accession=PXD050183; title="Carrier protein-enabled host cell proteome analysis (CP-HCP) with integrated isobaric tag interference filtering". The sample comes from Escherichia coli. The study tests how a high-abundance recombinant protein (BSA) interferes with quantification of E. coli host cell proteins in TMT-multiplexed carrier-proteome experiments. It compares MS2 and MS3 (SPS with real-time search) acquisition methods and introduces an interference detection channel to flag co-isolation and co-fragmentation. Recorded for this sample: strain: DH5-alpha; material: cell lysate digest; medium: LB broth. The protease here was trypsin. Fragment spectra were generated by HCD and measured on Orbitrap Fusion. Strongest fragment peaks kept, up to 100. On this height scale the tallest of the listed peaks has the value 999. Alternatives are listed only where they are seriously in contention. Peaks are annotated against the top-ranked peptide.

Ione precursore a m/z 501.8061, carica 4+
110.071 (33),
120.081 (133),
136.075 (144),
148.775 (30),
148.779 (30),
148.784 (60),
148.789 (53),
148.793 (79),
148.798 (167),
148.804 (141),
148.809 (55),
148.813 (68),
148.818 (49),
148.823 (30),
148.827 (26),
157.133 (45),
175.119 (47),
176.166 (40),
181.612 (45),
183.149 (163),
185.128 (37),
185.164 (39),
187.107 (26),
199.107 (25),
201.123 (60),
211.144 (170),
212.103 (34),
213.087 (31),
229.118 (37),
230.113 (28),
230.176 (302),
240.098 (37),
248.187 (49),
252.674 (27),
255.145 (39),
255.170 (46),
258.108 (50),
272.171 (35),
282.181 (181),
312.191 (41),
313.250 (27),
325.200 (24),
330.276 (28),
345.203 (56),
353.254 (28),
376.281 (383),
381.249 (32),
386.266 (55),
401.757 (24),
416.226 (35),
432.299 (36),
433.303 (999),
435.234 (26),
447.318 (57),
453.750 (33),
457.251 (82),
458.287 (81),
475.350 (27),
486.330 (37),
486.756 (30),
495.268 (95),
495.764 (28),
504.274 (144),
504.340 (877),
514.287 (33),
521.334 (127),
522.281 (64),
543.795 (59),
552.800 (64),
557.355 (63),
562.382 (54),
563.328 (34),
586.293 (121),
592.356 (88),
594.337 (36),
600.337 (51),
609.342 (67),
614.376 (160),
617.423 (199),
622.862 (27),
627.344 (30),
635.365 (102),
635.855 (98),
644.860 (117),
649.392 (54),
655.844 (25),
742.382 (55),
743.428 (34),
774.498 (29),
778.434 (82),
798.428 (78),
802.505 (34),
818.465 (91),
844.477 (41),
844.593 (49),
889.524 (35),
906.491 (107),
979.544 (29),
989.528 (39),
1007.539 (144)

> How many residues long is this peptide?
A total of 14 residues.

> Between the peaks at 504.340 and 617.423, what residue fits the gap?
The two peaks differ by 113.083; this matches leucine or isoleucine (L/I), residue mass 113.084.

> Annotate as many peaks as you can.
376.281 → y1 +K(tmt)
433.303 → y2 +G
504.340 → y3 +A
252.674 → y3++
617.423 → y4 +I
614.376 → y13+++
521.334 → b2 +YK(tmt)
649.392 → b3 +Q
325.200 → b3++
778.434 → b4 +E
906.491 → b5 +Q
453.750 → b5++
1007.539 → b6 +T
504.274 → b6++
552.800 → b7++ +P
609.342 → b8++ +L
644.860 → b9++ +A
486.330 → y3-H2O
989.528 → b6-H2O
495.268 → b6-H2O++
495.764 → b6-NH3++
543.795 → b7-H2O++
600.337 → b8-H2O++
635.855 → b9-H2O++
979.544 → a6
157.133 → internal LA-CO
183.149 → internal PL-CO
185.128 → internal LA
199.107 → internal TP
211.144 → internal PL
212.103 → internal QT-H2O
230.113 → internal QT
240.098 → internal QE-H2O
258.108 → internal QE
282.181 → internal PLA
312.191 → internal TPL
381.249 → internal PLAV
743.428 → internal K(tmt)QEQ
136.075 → Imm-Y

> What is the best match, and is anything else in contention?
YK(tmt)QEQTPLAVIAGK(tmt)
Posterior probability: 99%

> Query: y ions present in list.
y1, y2, y3, y4 and y13.

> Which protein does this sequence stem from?
Aconitate hydratase A (acnA, P25516), residues 757 to 770.

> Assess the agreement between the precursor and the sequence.
The error is +6.6 ppm, given a calculated m/z of 501.8028.